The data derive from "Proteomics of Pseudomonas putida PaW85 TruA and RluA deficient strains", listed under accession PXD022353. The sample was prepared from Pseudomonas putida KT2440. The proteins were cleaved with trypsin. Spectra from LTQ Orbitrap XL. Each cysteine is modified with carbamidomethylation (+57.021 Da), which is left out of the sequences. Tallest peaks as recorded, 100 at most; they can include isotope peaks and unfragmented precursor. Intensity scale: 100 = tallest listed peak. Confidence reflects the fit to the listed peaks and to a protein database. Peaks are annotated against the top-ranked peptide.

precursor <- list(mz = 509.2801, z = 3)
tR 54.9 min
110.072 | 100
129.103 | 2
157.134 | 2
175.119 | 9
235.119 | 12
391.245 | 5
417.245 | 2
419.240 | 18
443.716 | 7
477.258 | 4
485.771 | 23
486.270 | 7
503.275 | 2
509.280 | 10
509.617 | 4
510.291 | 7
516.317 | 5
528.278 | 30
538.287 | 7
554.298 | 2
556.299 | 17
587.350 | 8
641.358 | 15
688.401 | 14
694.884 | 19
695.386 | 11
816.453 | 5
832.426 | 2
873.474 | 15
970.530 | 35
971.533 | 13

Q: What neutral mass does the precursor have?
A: 1524.818 Da, the result of (m/z minus 1.00728) times 3.

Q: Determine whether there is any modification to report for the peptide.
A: Modifications to report: none.

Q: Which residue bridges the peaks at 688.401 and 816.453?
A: The two peaks differ by 128.052; this matches glutamine (Q), residue mass 128.059.

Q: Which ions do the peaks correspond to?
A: 175.119 = y1 | 417.245 = y3 | 516.317 = y4 | 587.350 = y5 | 688.401 = y6 | 816.453 = y7 | 873.474 = y8 | 970.530 = y9 | 485.771 = y9^2 | 554.298 = y10^2 | 694.884 = y13^2 | 235.119 = b2 | 419.240 = b4 | 556.299 = b5 | 477.258 = y9-NH3^2 | 538.287 = b5-H2O | 391.245 = a4 | 503.275 = precursor-H2O^3 | 509.280 = precursor^3 | 110.072 = imm. H | 486.270 = y9^2 M+1 | 509.617 = precursor^3 M+1 | 695.386 = y13^2 M+1 | 971.533 = y9 M+1

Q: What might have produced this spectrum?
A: HPALHPGQTAVIER, confident, 99%

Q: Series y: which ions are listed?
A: y1, y3, y4, y5, y6, y7, y8, y9, y10 and y13.

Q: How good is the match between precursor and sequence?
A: From the calculated m/z, 509.2793, an error of +1.5 ppm follows.

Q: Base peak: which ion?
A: m/z: 110.072 | Ion: imm. H | Description: the immonium ion of histidine

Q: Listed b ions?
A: b2, b4 and b5.